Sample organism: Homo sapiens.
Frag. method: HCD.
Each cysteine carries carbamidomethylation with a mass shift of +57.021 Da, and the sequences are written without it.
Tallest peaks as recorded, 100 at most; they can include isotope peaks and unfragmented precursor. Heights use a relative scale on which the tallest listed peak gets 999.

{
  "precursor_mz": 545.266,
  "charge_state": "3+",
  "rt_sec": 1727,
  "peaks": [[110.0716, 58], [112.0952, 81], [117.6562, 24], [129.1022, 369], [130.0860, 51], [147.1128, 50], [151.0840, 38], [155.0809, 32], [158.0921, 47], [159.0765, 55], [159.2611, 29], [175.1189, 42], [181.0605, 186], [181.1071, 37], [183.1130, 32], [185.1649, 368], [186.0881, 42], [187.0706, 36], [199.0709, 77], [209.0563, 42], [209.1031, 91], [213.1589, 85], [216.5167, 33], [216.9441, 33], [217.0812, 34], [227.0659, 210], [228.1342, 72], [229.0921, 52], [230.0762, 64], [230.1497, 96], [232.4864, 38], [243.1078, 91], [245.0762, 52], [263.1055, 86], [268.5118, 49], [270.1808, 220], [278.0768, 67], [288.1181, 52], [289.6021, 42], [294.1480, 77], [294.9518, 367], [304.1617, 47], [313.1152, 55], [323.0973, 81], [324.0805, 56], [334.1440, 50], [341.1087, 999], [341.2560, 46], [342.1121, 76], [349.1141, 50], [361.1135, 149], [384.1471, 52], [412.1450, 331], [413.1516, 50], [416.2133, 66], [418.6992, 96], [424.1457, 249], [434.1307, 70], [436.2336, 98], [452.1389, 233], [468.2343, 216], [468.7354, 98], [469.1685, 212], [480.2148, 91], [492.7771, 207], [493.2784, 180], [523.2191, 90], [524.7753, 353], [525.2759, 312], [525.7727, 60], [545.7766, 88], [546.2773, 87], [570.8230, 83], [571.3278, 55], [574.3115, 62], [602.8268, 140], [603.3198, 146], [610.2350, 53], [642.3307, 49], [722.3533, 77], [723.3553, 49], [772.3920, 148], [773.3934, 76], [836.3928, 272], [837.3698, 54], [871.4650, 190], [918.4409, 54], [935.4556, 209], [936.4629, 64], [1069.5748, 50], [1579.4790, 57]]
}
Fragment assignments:
ion	m/z
y1	147.1128
y2	294.1480
y4	480.2148
y6	722.3533
y7	836.3928
y7++	418.6992
y8	935.4556
y8++	468.2343
y9++	524.7753
y10++	574.3115
y11++	602.8268
b2	245.0762
y1-H2O	129.1022
y1-NH3	130.0860
y2-CH4SO	230.1497
y4-CH4SO	416.2133
y7-CH4SO	772.3920
y8-CH4SO	871.4650
y8-NH3	918.4409
y8-CH4SO++	436.2336
y9-CH4SO++	492.7771
y11-CH4SO++	570.8230
b2-H2O	227.0659
b3-H2O	341.1087
b4-H2O	412.1450
b5-H2O	469.1685
a2	217.0812
internal AGV	228.1342
internal NAG	243.1078
internal GVI	270.1808
b3-H2O isotope	342.1121
b4-H2O isotope	413.1516
y8++ isotope	468.7354
y9-CH4SO++ isotope	493.2784
y9++ isotope	525.2759
y9++ 2nd isotope	525.7727
y11-CH4SO++ isotope	571.3278
y6 isotope	723.3553
y7-CH4SO isotope	773.3934
y8 isotope	936.4629
Candidate sequences:
1. EDNAGVIVNNKGEM[+15.9949]K (prob. 99%)
Modified residues: oxidation on M14
Calculated mass: 1632.7777 Da
Explained intensity: 60%
Bond coverage: 10 of 14
Source protein: Large ribosomal subunit protein uL14 (RPL23, P62829)
Position in protein: 99-113
Precursor neutral mass: 1632.776 Da
Order not fixed by the main ion series: E1-D2, N3-A4, N10-K11, G12-E13